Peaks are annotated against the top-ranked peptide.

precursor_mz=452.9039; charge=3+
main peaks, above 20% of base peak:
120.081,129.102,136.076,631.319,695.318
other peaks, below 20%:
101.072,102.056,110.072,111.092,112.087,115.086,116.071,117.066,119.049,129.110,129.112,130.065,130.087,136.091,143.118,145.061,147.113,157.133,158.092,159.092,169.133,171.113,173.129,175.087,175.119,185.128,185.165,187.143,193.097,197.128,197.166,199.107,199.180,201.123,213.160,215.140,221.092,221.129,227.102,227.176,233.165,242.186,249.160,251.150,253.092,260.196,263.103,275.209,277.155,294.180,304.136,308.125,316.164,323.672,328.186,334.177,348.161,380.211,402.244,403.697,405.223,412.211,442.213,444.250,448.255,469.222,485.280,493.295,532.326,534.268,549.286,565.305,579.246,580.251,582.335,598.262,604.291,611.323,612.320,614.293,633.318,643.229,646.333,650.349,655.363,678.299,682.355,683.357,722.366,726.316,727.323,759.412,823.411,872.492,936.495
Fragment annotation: 175.119: y(1) +R; 469.222: y(3) +FM[Oxidation]; 598.262: y(4) +E; 695.318: y(5) +P; 348.161: y(5)²⁺; 823.411: y(6) +K; 412.211: y(6)²⁺; 936.495: y(7) +L; 145.061: b(2) +SG; 308.125: b(3) +Y; 158.092: y(1)-NH3; 405.223: y(3)-CH4SO; 534.268: y(4)-CH4SO; 580.251: y(4)-H2O; 631.319: y(5)-CH4SO; 316.164: y(5)-CH4SO²⁺; 759.412: y(6)-CH4SO; 380.211: y(6)-CH4SO²⁺; 403.697: y(6)-NH3²⁺; 872.492: y(7)-CH4SO; 117.066: a(2); 334.177: internal GYL; 102.056: imm(E); 112.087: imm(R-NH3); 120.081: imm(F); 129.112: imm(R); 136.076: imm(Y)
Peptide: SGYLLKPEFM[Oxidation]R - very strong, 99%
Modified residues: oxidation on M10; Intensity explained: 51%; Cleavages seen: 8 of 10; Source protein: 1-phosphatidylinositol 4,5-bisphosphate phosphodiesterase beta-3 (PLCB3, Q01970); Observed mass: 1355.690 Da; Order not shown by the fragments: S1-G2, F9-M10

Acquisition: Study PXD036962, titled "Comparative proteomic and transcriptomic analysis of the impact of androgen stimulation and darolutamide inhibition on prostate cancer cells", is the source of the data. Material from Homo sapiens was analysed. Recorded for this sample: strain: VCaP; material: prostate cancer cell line. Peptides were produced with trypsin as the protease. Precursors were fragmented using HCD; instrument: Q Exactive Plus.